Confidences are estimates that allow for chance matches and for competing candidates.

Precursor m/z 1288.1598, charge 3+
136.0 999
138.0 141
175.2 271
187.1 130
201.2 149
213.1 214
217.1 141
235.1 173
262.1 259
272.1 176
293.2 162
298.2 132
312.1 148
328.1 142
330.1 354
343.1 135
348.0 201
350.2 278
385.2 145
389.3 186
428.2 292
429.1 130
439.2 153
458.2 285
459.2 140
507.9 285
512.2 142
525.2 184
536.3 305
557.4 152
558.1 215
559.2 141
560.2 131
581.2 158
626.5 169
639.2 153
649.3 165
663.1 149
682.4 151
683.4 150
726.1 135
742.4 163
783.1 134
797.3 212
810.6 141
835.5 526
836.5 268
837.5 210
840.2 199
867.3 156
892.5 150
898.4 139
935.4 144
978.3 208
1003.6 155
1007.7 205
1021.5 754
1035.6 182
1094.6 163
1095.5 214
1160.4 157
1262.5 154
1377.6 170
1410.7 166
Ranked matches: unidentified

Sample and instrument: Sample species: Mus musculus. Instrument: Orbitrap Fusion Lumos. Low-resolution MS/MS; allow 0.5 m/z on fragment masses.